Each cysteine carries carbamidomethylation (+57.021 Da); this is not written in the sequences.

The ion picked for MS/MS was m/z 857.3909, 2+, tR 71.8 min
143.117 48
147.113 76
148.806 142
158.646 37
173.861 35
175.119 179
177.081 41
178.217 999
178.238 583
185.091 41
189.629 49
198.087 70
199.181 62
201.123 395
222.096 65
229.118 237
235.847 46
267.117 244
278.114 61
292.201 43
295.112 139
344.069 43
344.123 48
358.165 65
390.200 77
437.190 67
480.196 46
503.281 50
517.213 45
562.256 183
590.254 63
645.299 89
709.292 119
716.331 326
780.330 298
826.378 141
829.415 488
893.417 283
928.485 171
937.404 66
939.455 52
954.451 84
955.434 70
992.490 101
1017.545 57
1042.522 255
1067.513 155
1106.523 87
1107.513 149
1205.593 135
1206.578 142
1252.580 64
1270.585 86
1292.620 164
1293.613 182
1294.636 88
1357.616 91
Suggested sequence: DLQSYN[+0.9840]VIAM[+15.9949]GSQDR (90%); DLQ[+0.9840]SYNVIAM[+15.9949]GSQDR (5%)
Mods: deamidation on N6 and oxidation on M10 | Chemical formula: C70H112N20O28S | Theoretical neutral mass: 1712.7676 Da | Mass error: -0.2 ppm | Neutral mass: 1712.767 Da | Order not shown by the fragments: D1-L2, G11-D14
Annotation (top candidate): 829.415 y8-CH4SO; 201.123 a2; 716.331 y7-CH4SO; 780.330 y7; 893.417 y8; 229.118 b2; 562.256 y5; 1293.613 y12-CH4SO; 175.119 y1; 928.485 y9-CH4SO; 1107.513 y10; 1206.578 y11-CH4SO; 709.292 y6; 992.490 y9; 1357.616 y12; 645.299 y6-CH4SO; 1270.585 y11; 1252.580 y11-H2O; 590.254 b5-NH3

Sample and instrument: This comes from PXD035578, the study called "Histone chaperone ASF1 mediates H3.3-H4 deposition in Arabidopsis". Sample from Arabidopsis thaliana. Experimental condition: strain: Col-0; method: IP-MS, 140 min gradient, Orbitrap. Digestion was done with trypsin. Fragmentation | HCD.